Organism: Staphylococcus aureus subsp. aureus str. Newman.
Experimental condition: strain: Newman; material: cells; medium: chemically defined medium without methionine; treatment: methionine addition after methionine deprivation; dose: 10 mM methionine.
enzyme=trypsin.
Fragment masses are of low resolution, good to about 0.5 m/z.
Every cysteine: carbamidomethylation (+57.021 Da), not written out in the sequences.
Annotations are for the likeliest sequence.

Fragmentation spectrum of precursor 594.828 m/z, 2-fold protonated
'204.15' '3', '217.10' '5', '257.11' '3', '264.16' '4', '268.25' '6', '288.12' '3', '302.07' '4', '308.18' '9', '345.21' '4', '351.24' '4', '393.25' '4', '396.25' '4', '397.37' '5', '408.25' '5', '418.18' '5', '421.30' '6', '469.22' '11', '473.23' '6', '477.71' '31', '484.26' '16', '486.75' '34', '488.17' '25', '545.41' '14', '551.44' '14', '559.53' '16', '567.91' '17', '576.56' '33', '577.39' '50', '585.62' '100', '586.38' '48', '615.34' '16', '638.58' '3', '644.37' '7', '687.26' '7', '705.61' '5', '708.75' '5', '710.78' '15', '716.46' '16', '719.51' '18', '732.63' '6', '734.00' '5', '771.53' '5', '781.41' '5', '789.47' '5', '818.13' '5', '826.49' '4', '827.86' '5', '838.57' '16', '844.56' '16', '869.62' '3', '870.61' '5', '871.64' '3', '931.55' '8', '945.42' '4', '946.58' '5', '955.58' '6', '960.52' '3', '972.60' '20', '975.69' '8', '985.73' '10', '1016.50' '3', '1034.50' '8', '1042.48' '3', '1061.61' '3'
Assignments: 204.15: y2 +GK, 418.18: y4 +VD, 838.57: y8, 975.69: y9 +H, 351.24: b3 +VNH, 408.25: b4 +G, 545.41: b5 +H, 771.53: b7 +IL, 870.61: b8 +V, 985.73: b9 +D, 585.62: parent-H2O²⁺, 871.64: b8+i
Sequences that fit:
  VNHGHILVDGK (firm)
Elemental formula: C52H85N17O15 | Monoisotopic mass: 1187.6411 Da | Share of listed intensity explained: 24% | From protein: Small ribosomal subunit protein uS4 (rpsD, A6QHQ3) | Location: 114-124 | Residues the ladder does not order: V1-N2, G10-K11